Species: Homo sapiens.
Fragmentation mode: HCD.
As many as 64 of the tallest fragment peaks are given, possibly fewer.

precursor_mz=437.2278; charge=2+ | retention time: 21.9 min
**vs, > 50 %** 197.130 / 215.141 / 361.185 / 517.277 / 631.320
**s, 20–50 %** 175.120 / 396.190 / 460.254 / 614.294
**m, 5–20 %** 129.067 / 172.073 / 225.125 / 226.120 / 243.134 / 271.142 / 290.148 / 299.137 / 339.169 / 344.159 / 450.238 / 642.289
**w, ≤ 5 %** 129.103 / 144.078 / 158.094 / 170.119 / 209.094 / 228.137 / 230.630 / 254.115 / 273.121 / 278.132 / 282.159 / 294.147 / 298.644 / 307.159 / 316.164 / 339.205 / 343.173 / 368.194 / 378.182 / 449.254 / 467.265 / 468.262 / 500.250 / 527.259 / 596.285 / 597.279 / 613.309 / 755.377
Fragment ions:
ion	m/z
y(1) +R	175.12
y(2) +D	290.15
y(3) +A	361.19
y(4) +V	460.25
y(4)++	230.63
y(5) +G	517.28
y(6) +N	631.32
y(6)++	316.16
b(2) +EI	243.13
y(1)-NH3	158.09
y(2)-NH3	273.12
y(3)-H2O	343.17
y(3)-NH3	344.16
y(5)-NH3	500.25
y(6)-H2O	613.31
y(6)-NH3	614.29
y(6)-H2O++	307.16
b(2)-H2O	225.13
b(3)-H2O	339.17
b(4)-H2O	396.19
a(2)	215.14
internal-NG-CO	144.08
internal-NG	172.07
internal-IN	228.14
internal-NGV	271.14
Possible peptides: {"EINGVADR": "99%"}
Formula: C35H60N12O14
Monoisotopic mass: 872.4352 Da
Precursor mass error: +6.7 ppm
Matched intensity: 78%
From protein: tRNA wybutosine-synthesizing protein 2 homolog (TRMT12, Q53H54)
Neutral mass: 872.441 Da